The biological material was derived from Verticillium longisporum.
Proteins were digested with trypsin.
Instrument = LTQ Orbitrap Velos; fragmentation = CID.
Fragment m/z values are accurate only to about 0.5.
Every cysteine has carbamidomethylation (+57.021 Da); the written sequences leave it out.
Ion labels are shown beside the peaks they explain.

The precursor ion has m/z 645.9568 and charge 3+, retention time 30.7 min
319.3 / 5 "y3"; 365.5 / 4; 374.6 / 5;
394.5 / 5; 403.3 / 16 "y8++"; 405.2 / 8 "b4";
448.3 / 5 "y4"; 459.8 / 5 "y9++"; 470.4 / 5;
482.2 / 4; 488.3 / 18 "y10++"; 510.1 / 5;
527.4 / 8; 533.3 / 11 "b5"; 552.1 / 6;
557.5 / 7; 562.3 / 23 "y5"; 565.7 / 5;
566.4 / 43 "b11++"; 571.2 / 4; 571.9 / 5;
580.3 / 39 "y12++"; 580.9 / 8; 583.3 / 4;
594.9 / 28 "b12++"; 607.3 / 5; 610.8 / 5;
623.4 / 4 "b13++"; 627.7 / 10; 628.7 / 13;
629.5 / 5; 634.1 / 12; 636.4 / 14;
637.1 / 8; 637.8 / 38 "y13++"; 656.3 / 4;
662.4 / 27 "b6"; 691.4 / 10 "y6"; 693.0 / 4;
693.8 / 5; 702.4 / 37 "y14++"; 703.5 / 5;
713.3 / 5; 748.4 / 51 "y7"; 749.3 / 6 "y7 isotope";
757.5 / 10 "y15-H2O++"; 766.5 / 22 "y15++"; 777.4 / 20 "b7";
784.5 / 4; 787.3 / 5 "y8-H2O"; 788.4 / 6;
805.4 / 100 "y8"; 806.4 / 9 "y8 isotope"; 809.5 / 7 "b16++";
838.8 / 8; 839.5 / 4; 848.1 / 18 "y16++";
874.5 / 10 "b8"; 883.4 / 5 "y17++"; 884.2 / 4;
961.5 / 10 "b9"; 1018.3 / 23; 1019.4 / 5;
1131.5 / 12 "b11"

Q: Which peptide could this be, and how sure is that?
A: GIAYQEDPSGLGGENEDGK (confidence 99%)

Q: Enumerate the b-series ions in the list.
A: b4, b5, b6, b7, b8, b9, b11, b12, b13 and b16.

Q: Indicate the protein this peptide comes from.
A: 1,3-beta-glucanosyltransferase (BN1708_001148, A0A0G4MHH6), residues 43 to 61 (other genes whose proteins hold it: 4).